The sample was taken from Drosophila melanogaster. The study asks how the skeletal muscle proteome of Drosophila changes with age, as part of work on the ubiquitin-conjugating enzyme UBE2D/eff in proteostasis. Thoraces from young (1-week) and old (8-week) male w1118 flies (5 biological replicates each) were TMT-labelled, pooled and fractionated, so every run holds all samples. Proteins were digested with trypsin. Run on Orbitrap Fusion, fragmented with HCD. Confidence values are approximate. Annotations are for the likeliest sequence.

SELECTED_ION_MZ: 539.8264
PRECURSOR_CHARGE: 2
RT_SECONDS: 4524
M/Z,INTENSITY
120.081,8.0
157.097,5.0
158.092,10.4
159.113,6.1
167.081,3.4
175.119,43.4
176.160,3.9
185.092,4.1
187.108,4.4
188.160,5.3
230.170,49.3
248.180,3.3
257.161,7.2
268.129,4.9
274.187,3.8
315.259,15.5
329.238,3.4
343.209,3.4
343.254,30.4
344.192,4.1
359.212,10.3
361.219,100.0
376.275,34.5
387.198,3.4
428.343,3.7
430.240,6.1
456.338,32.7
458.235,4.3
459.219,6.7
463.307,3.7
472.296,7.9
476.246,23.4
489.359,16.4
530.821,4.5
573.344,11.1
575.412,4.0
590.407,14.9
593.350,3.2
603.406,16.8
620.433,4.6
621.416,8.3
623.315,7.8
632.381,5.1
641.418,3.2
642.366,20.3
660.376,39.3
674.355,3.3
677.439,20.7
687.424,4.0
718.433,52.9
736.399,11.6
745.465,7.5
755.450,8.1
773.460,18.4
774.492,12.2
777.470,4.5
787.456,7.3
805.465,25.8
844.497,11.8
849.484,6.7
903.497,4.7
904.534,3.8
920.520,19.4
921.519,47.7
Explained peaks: {"175.12": "y1", "274.19": "y2", "361.22": "y3", "476.25": "y4", "623.32": "y5", "736.40": "y6", "343.25": "b1", "456.34": "b2", "603.41": "b3", "718.43": "b4", "805.47": "b5", "904.53": "b6", "158.09": "y1-NH3", "257.16": "y2-NH3", "343.21": "y3-H2O", "344.19": "y3-NH3", "458.24": "y4-H2O", "459.22": "y4-NH3", "787.46": "b5-H2O", "315.26": "a1", "428.34": "a2", "575.41": "a3", "777.47": "a5", "530.82": "prec-H2O++", "159.11": "internal SV-CO", "187.11": "internal SV", "120.08": "imm F", "230.17": "whole tag"}
What it could be: {"[TMT6plex]-LLFDSVR": 0.99}
Modifications: a TMT 6/10/11-plex tag on the N-terminus
Mass error: -0.3 ppm
Intensity explained: 56%
Bonds covered: 6 of 6
Taxon: Drosophila melanogaster
Order not shown by the fragments: none